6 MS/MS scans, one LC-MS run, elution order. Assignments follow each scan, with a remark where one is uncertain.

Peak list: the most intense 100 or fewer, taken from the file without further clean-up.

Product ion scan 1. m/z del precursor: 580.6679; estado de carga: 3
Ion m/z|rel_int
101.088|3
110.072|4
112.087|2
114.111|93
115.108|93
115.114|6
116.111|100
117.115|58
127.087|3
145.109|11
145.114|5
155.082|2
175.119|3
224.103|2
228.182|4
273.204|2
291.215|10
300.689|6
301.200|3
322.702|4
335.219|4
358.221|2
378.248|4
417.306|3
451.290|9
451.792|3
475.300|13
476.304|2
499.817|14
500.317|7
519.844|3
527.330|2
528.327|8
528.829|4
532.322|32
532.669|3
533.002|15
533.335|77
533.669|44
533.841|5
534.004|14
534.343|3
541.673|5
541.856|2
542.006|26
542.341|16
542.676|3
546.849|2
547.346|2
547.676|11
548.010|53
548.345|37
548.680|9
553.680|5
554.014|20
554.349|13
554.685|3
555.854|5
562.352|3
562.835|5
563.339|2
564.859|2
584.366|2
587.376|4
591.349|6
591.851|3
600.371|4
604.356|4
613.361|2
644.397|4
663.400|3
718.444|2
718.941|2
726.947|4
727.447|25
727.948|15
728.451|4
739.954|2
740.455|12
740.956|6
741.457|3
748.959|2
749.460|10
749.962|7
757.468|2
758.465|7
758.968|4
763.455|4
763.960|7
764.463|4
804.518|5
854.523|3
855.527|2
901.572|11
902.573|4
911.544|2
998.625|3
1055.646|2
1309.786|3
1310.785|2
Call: (+144.10)-K(+144.10)TS(+79.97)GPPK(+144.10)GPSK(+144.10)
Confidence in the match: 0.95
Monoisotopic mass: 1738.9830 Da
Cleavages seen: 9 of 10
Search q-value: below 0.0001
From protein: Cysteine-rich protein 2 (Crip2, Q9DCT8)
Protein's organism: Mus musculus
Measured neutral mass: 1738.982 Da
Order taken from the database: T2-S3
Peaks accounted for: 114.111 reporter ion, 115.108 reporter ion, 115.114 reporter ion, 116.111 reporter ion, 117.115 reporter ion, 145.109 whole tag, 273.204 y1-18, 291.215 y1, 322.702 b4-98^2+, 378.248 y2, 417.306 b1, 451.290 y6^2+, 451.792 y6^2+ M+1, 475.300 y3, 476.304 y3 M+1, 499.817 y7^2+, 500.317 y7^2+ M+1, 528.327 y8^2+, 528.829 y8^2+ M+1, 532.322 y4, 548.010 parent-98^3+, 548.345 parent-98^3+ M+1, 548.680 parent-98^3+ M+2, 555.854 b7-98^2+, 562.835 y9-98^2+, 563.339 y9-98^2+ M+1, 584.366 b8-98^2+, 587.376 b3-98, 613.361 y10-98^2+, 644.397 b4-98, 804.518 y5, 901.572 y6, 902.573 y6 M+1, 998.625 y7, 1055.646 y8

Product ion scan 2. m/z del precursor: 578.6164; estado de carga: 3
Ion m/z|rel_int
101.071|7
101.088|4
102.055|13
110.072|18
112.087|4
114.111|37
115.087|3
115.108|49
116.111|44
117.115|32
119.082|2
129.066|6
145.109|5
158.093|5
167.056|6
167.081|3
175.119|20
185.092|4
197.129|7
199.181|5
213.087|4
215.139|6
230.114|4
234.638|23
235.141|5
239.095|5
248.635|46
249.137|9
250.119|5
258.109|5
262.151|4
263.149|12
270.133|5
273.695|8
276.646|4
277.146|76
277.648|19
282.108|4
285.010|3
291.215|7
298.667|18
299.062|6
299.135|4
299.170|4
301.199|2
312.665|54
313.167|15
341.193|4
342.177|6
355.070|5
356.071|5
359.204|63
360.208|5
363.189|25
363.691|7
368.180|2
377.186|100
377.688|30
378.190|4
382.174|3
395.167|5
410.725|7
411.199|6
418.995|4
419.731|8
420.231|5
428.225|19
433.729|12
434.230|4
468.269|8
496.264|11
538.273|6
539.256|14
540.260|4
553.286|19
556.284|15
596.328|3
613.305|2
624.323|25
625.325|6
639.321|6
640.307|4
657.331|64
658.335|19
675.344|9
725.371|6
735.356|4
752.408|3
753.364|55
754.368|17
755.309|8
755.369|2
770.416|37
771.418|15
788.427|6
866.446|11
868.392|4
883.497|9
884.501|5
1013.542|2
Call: (+144.10)-VDHGAEIITQS(+79.97)PSR
Confidence in the match: 0.90
Alternatives: (+144.10)-VDHGAEIITQSPS(+79.97)R - 0.05
Monoisotopic mass: 1732.8267 Da
Cleavages seen: 9 of 13
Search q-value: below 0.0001
From protein: Microtubule-associated protein 2 (Map2, P20357)
Protein's organism: Mus musculus
Measured neutral mass: 1732.827 Da
Order taken from the database: V1-D2, T9-P12
Peaks accounted for (top candidate): 101.071 Q immonium, 102.055 E immonium, 110.072 H immonium, 112.087 R-17 immonium, 114.111 reporter ion, 115.108 reporter ion, 116.111 reporter ion, 117.115 reporter ion, 129.066 int GA, 145.109 whole tag, 158.093 y1-17, 167.081 int PS-18, 175.119 y1, 185.092 int PS, 197.129 int IT-18, 215.139 int IT, 230.114 int TQ, 248.635 b3^2+, 249.137 b3^2+ M+1, 258.109 int GAE, 262.151 y2, 277.146 b4^2+, 277.648 b4^2+ M+1, 312.665 b5^2+, 313.167 b5^2+ M+1, 341.193 b2-18, 342.177 y3-17, 359.204 b2, 360.208 b2 M+1, 368.180 b6-18^2+, 377.186 b6^2+, 377.688 b6^2+ M+1, 378.190 b6^2+ M+2, 395.167 int HGAE, 428.225 y4-98, 433.729 b7^2+, 434.230 b7^2+ M+1, 468.269 a3, 496.264 b3, 553.286 b4, 556.284 y5-98, 596.328 a5, 624.323 b5, 625.325 b5 M+1, 657.331 y6-98, 658.335 y6-98 M+1, 725.371 a6, 735.356 b6-18, 753.364 b6, 754.368 b6 M+1, 755.309 y6, 755.369 b6 M+2, 770.416 y7-98, 771.418 y7-98 M+1, 866.446 b7, 868.392 y7, 883.497 y8-98, 884.501 y8-98 M+1

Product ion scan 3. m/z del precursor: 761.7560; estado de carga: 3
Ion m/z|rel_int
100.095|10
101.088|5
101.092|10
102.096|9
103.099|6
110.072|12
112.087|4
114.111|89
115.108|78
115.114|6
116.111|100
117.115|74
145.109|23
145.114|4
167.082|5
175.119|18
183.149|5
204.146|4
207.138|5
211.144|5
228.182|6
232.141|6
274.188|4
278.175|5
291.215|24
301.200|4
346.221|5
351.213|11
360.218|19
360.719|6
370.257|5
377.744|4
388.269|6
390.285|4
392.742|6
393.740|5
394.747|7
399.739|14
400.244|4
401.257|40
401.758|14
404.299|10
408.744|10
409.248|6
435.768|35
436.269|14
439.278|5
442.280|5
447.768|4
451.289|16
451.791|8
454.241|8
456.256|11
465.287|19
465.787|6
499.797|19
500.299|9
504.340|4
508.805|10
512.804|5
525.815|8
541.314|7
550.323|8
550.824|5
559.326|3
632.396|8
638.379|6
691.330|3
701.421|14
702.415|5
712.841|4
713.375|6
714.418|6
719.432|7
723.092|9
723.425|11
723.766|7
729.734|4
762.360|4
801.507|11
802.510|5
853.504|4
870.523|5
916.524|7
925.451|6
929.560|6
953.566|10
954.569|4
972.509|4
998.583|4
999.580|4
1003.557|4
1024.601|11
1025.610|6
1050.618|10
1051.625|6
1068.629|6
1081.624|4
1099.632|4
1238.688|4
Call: (+144.10)-SK(+144.10)QSPISTPTS(+79.97)PGSLRK(+144.10)
Confidence in the match: 0.95
Monoisotopic mass: 2282.2361 Da
Cleavages seen: 10 of 16
From protein: Neuronal migration protein doublecortin (Dcx, O88809)
Protein's organism: Mus musculus
Measured neutral mass: 2282.246 Da
Order taken from the database: P9-S11, P12-R16
Peaks accounted for: 112.087 R-17 immonium, 114.111 reporter ion, 115.108 reporter ion, 115.114 reporter ion, 116.111 reporter ion, 117.115 reporter ion, 145.109 whole tag, 183.149 int PI-28, 204.146 a1, 211.144 int PI, 232.141 b1, 274.188 y1-17, 291.215 y1, 351.213 b4-18^2+, 360.218 b4^2+, 360.719 b4^2+ M+1, 392.742 y6-17^2+, 399.739 b5-18^2+, 400.244 b5-18^2+ M+1, 401.257 y6^2+, 401.758 y6^2+ M+1, 408.744 b5^2+, 409.248 b5^2+ M+1, 435.768 y7-98^2+, 436.269 y7-98^2+ M+1, 465.287 b6^2+, 465.787 b6^2+ M+1, 499.797 b7-18^2+, 500.299 b7-18^2+ M+1, 504.340 b2, 508.805 b7^2+, 550.323 b8-18^2+, 550.824 b8-18^2+ M+1, 559.326 b8^2+, 632.396 b3, 701.421 b4-18, 719.432 b4, 801.507 y6, 802.510 y6 M+1, 870.523 y7-98, 929.560 b6, 998.583 b7-18, 999.580 b7-18 M+1, 1068.629 y9-98, 1099.632 b8-18

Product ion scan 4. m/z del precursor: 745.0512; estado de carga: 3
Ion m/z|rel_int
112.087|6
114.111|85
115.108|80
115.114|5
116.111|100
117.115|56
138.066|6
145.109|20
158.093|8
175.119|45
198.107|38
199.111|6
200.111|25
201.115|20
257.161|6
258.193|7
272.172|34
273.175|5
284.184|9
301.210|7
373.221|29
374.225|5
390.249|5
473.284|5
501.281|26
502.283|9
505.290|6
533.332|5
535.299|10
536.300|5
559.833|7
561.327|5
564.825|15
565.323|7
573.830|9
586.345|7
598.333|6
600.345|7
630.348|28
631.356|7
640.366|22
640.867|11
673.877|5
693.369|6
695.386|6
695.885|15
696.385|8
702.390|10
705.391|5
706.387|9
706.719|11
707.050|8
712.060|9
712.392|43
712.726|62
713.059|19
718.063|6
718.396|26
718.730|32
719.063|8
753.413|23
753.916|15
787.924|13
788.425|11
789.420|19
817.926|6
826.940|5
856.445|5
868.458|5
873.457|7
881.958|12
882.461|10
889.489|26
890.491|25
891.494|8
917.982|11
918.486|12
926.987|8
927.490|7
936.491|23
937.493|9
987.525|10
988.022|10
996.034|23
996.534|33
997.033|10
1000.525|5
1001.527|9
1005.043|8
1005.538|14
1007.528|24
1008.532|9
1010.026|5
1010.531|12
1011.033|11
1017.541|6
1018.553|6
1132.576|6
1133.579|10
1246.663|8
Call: (+144.10)-RPYS(+79.97)PEK(+144.10)AFSSNQVVR
Confidence in the match: 0.99
Monoisotopic mass: 2232.1296 Da
Cleavages seen: 9 of 15
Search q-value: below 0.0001
From protein: Nuclear cap-binding protein subunit 3 (Ncbp3, Q8BZR9)
Protein's organism: Mus musculus
Measured neutral mass: 2232.132 Da
Order taken from the database: P2-Y3, P5-E6, S11-V15
Peaks accounted for: 112.087 R-17 immonium, 114.111 reporter ion, 115.108 reporter ion, 115.114 reporter ion, 116.111 reporter ion, 117.115 reporter ion, 145.109 whole tag, 158.093 y1-17, 175.119 y1, 257.161 y2-17, 301.210 b1, 473.284 int EK(+144.10)A, 533.332 a3, 561.327 b3, 564.825 b7-98^2+, 565.323 b7-98^2+ M+1, 598.333 y5-17, 600.345 b8-98^2+, 630.348 b4-98, 631.356 b4-98 M+1, 640.366 y10^2+, 640.867 y10^2+ M+1, 673.877 b9-98^2+, 695.885 y11-18^2+, 696.385 y11-18^2+ M+1, 702.390 y6, 712.392 parent-98^3+, 712.726 parent-98^3+ M+1, 713.059 parent-98^3+ M+2, 753.413 y12^2+, 753.916 y12^2+ M+1, 787.924 y13-98^2+, 788.425 y13-98^2+ M+1, 789.420 y7, 817.926 b12-98^2+, 856.445 b6-98, 881.958 b13-98^2+, 882.461 b13-98^2+ M+1, 917.982 y15-98^2+, 918.486 y15-98^2+ M+1, 936.491 y8, 937.493 y8 M+1, 1007.528 y9, 1008.532 y9 M+1

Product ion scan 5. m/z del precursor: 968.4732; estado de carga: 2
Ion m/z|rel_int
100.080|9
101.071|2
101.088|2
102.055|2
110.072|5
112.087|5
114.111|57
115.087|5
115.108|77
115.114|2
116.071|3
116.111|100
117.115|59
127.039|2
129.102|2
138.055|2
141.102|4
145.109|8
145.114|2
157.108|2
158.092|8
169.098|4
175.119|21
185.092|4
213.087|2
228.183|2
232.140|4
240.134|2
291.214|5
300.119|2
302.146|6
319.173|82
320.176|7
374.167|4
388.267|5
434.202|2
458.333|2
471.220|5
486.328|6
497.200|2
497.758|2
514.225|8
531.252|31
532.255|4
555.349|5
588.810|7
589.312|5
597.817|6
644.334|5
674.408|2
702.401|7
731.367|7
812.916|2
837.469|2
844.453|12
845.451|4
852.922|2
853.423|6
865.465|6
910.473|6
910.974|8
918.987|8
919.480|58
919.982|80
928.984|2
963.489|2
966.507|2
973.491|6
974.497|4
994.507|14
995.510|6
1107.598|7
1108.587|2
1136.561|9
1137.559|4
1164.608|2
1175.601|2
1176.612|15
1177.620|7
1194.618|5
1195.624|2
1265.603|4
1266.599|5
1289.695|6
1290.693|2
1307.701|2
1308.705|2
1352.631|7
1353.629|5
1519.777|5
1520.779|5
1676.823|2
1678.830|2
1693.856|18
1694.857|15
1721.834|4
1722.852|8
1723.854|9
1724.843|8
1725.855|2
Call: (+144.10)-S(+79.97)K(+144.10)SEYELSIPDSGR
Confidence in the match: 0.99
Monoisotopic mass: 1934.9230 Da
Cleavages seen: 13 of 13
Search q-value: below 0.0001
From protein: Serine/threonine-protein kinase N2 (Pkn2, Q8BWW9)
Protein's organism: Mus musculus
Measured neutral mass: 1934.932 Da
Order taken from the database: none
Peaks accounted for: 102.055 E immonium, 112.087 R-17 immonium, 114.111 reporter ion, 115.108 reporter ion, 115.114 reporter ion, 116.111 reporter ion, 117.115 reporter ion, 145.109 whole tag, 157.108 y1-18, 158.092 y1-17, 175.119 y1, 185.092 int PD-28, 213.087 int PD, 232.140 y2, 300.119 int PDS, 302.146 y3-17, 319.173 y3, 320.176 y3 M+1, 434.202 y4, 486.328 b2-98, 514.225 y5-17, 531.252 y5, 532.255 y5 M+1, 597.817 b8-98^2+, 644.334 y6, 702.401 b4-98, 731.367 y7, 812.916 y13^2+, 844.453 y8, 845.451 y8 M+1, 865.465 b5-98, 919.480 parent-98^2+, 919.982 parent-98^2+ M+1, 973.491 y9, 974.497 y9 M+1, 994.507 b6-98, 995.510 b6-98 M+1, 1107.598 b7-98, 1136.561 y10, 1137.559 y10 M+1, 1194.618 b8-98, 1195.624 b8-98 M+1, 1265.603 y11, 1266.599 y11 M+1, 1307.701 b9-98, 1308.705 b9-98 M+1, 1352.631 y12, 1353.629 y12 M+1, 1519.777 b11-98, 1520.779 b11-98 M+1

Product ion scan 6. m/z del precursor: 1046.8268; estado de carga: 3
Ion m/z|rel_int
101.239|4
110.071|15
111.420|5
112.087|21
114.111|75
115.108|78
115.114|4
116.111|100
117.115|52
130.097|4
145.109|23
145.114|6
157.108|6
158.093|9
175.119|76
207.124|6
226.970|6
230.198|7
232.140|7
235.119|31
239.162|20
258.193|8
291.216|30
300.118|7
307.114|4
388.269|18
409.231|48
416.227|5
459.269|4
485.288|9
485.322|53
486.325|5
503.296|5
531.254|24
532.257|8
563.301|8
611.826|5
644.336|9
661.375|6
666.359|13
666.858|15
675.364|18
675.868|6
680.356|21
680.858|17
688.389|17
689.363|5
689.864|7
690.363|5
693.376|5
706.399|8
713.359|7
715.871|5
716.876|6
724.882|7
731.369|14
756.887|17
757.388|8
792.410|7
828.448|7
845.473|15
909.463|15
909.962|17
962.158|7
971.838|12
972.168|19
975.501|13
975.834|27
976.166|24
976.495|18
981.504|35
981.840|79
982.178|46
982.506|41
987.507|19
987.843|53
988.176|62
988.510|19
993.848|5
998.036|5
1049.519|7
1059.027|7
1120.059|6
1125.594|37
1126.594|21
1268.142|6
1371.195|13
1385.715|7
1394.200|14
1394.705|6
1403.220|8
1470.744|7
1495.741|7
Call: (+144.10)-LSSAWRPNS(+79.97)PHAPYFSSSRPLS(+79.97)PHR
Confidence in the match: 0.50
Alternatives: (+144.10)-LSSAWRPNS(+79.97)PHAPYFSSS(+79.97)RPLSPHR - 0.15; (+144.10)-LSSAWRPNS(+79.97)PHAPYFSS(+79.97)SRPLSPHR - 0.10; (+144.10)-LSSAWRPNS(+79.97)PHAPYFS(+79.97)SSRPLSPHR - 0.10
From protein: Vinexin (Sorbs3, Q9R1Z8)
Protein's organism: Mus musculus
Measured neutral mass: 3137.459 Da
Peaks accounted for (top candidate): 110.071 H immonium, 112.087 R-17 immonium, 114.111 reporter ion, 115.108 reporter ion, 115.114 reporter ion, 116.111 reporter ion, 117.115 reporter ion, 145.109 whole tag, 157.108 y1-18, 158.093 y1-17, 175.119 y1, 230.198 a1, 258.193 b1, 409.231 y3, 485.288 b4-18, 503.296 b4, 563.301 b9-98^2+, 611.826 b10-98^2+, 680.356 b11-98^2+, 680.858 b11-98^2+ M+1, 688.389 y6-98, 715.871 b12-98^2+, 756.887 y13-98^2+, 757.388 y13-98^2+ M+1, 792.410 y14-98^2+, 828.448 b6-17, 845.473 b6, 909.463 y16-98^2+, 909.962 y16-98^2+ M+1, 1125.594 b9-98, 1126.594 b9-98 M+1

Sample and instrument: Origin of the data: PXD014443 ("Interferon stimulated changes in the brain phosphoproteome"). Species: Mus musculus. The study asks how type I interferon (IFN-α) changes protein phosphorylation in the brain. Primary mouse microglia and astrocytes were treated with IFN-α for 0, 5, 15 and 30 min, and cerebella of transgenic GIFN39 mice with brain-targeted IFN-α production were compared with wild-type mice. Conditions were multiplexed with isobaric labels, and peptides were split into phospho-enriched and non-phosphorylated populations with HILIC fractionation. Recorded for this sample: material: primary astrocytes; extract: singly phosphorylated peptides; fraction: 2. Protein digestion was performed with trypsin. Spectra were acquired on Q Exactive.